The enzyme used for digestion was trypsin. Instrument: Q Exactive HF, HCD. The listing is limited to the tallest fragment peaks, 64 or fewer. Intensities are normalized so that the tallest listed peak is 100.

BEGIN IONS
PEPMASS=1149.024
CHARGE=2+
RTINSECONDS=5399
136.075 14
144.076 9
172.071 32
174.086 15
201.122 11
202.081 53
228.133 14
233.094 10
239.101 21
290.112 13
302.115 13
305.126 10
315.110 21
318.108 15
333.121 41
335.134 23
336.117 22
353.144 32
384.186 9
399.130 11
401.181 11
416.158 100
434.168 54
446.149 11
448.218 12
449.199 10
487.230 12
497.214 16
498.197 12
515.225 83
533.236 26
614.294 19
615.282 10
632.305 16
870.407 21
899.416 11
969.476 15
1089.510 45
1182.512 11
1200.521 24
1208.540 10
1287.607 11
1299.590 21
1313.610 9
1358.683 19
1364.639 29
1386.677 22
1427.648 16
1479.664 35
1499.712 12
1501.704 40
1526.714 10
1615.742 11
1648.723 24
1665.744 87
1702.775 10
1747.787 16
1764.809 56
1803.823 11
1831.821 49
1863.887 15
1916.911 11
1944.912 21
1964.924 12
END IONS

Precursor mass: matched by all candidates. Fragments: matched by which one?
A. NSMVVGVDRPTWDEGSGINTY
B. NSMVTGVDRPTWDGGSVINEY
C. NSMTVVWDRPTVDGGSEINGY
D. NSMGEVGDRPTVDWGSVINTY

Answer: C

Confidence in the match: very high
Annotated peaks:
239.101	y2
353.144	y3
1208.540	y12
1364.639	y13
1479.664	y14
1665.744	y15
1764.809	y16
1863.887	y17
1964.924	y18
202.081	b2
333.121	b3
434.168	b4
533.236	b5
632.305	b6
1089.510	b9
1287.607	b11
1386.677	b12
1501.704	b13
1615.742	b15
1702.775	b16
1831.821	b17
1944.912	b18
335.134	y3-H2O
336.117	y3-NH3
448.218	y4-H2O
449.199	y4-NH3
1648.723	y15-NH3
1747.787	y16-NH3
315.110	b3-H2O
416.158	b4-H2O
515.225	b5-H2O
614.294	b6-H2O
615.282	b6-NH3
174.086	a2
305.126	a3
1358.683	a12
1803.823	a17
1916.911	a18
144.076	internal NG-CO
172.071	internal NG
201.122	internal TV
228.133	internal IN
233.094	internal MT
401.181	internal VWD
136.075	imm Y